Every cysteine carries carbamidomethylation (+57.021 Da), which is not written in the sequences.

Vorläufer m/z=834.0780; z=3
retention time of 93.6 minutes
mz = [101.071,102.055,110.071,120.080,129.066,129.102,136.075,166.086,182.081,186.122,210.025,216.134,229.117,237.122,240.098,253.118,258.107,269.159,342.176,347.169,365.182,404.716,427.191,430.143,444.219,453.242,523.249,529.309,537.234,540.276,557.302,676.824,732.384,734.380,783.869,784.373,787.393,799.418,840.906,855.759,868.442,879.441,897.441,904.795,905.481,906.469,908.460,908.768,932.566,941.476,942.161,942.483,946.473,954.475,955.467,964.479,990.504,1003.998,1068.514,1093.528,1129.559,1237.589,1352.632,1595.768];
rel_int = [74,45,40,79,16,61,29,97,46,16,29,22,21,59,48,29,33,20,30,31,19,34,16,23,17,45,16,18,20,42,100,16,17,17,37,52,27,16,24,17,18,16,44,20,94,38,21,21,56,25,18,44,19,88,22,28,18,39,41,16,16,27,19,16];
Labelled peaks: 166.09 is y1 +F; 237.12 is y2 +A; 365.18 is y3 +Q; 216.13 is b2 +SK; 444.22 is b4 +NN; 557.30 is b5 +I; 964.48 is b8 +PYF; 1093.53 is b9 +E; 1352.63 is b12 +TSA; 676.82 is b12++; 840.91 is b15++ +KEA; 897.44 is b16++ +I; 954.48 is b17++ +N; 1004.00 is b18++ +V; 1068.51 is b19++ +E; 347.17 is y3-H2O; 427.19 is b4-NH3; 540.28 is b5-NH3; 799.42 is b7-H2O; 946.47 is b8-H2O; 529.31 is a5; 342.18 is int NNI; 537.23 is int PYFE; 101.07 is immonium Q; 102.06 is immonium E; 120.08 is immonium F; 136.08 is immonium Y
Matches: {"SKNNIPYFETSAKEAINVEQAF": "firm, 99%"}
Modifications: none
Precursor mass error: -6.4 ppm
Matched intensity: 48%
Backbone bonds with an ion: 13 of 21
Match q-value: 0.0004
Taxon: Homo sapiens
Stretches of unproven order: S1-K2, P6-F8, T10-A12, K13-A15

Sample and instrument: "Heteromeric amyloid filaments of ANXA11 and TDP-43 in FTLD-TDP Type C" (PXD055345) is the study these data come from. Organism: Homo sapiens. Conditions of this sample: material: prefrontal cortex, sarkosyl-insoluble filament extract; clinical group: FTLD-TDP type C; extract: sarkosyl-insoluble, chymotrypsin digest; fraction: 5. Digestion was done with chymotrypsin. Data were collected with HCD fragmentation on Q Exactive Plus.